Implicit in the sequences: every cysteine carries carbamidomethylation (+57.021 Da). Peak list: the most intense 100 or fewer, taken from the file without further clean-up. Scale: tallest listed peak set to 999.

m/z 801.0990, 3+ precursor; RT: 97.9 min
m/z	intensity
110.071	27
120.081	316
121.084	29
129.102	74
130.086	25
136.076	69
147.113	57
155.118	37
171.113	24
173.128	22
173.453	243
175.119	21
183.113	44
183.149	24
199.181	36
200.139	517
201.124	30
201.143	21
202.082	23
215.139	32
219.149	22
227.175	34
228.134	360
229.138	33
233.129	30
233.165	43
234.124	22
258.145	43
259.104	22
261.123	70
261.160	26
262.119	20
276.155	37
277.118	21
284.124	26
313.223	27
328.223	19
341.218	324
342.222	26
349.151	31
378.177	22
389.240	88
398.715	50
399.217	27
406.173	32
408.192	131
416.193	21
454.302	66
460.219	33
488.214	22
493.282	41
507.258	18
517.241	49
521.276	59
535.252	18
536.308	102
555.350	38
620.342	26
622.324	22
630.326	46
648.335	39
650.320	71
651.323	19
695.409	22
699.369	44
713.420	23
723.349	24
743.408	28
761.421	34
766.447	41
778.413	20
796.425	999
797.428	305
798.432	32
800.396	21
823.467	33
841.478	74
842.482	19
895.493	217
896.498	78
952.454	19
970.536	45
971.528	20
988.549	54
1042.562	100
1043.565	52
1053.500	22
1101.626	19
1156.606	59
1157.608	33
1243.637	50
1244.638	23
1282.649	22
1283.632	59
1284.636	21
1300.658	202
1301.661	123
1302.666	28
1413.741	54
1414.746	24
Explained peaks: 147.113 (y1), 276.155 (y2), 389.240 (y3), 536.308 (y4), 699.369 (y5), 796.425 (y6), 398.715 (y6^2), 895.493 (y7), 1042.562 (y8), 1156.606 (y9), 1243.637 (y10), 622.324 (y10^2), 1300.658 (y11), 1413.741 (y12), 228.134 (b2), 341.218 (b3), 454.302 (b4), 555.350 (b5), 713.420 (b7), 841.478 (b9), 988.549 (b10), 1101.626 (b11), 129.102 (y1-H2O), 130.086 (y1-NH3), 258.145 (y2-H2O), 778.413 (y6-H2O), 1282.649 (y11-H2O), 1283.632 (y11-NH3), 695.409 (b7-H2O), 766.447 (b8-H2O), 823.467 (b9-H2O), 970.536 (b10-H2O), 200.139 (a2), 313.223 (a3), 171.113 (IG internal), 199.181 (IL-CO internal), 202.082 (SN internal), 215.139 (LT internal), 227.175 (IL internal), 233.129 (PY-CO internal), 233.165 (FI-CO internal), 234.124 (NF-CO internal), 259.104 (GSN internal), 261.123 (PY internal), 261.160 (FI internal), 262.119 (NF internal), 328.223 (LLT internal), 349.151 (SNF internal), 406.173 (GSNF internal), 408.192 (PYF internal), 507.258 (FVPY internal), 521.276 (PYFL internal), 650.320 (PYFLE internal), 120.081 (immonium F), 136.076 (immonium Y), 121.084 (immonium F M+1), 201.143 (a2 M+1), 229.138 (b2 M+1), 342.222 (b3 M+1), 399.217 (y6^2 M+1), 651.323 (PYFLE internal M+1), 797.428 (y6 M+1), 798.432 (y6 M+2), 842.482 (b9 M+1), 896.498 (y7 M+1), 1043.565 (y8 M+1), 1157.608 (y9 M+1), 1244.638 (y10 M+1), 1284.636 (y11-NH3 M+1), 1301.661 (y11 M+1), 1302.666 (y11 M+2), 1414.746 (y12 M+1)
Best hit: NILLTGTAGFIGSNFVPYFLEK
Confidence: almost certain
Mods: none | Formula: C115H173N25O31 | Monoisotopic mass: 2400.2729 Da | Matched intensity: 86% | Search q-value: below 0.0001 | Taxon: Sulfurospirillum multivorans | Neutral mass: 2400.275 Da

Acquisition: Organisms in this study: Sulfurospirillum multivorans and Sulfurospirillum cavolei NBRC 109482. Conditions of this sample: material: cells; extract: crude extract, short SDS gel cleanup. Proteins were proteolysed with trypsin. MS2 spectra: HCD, acquired on Orbitrap Fusion.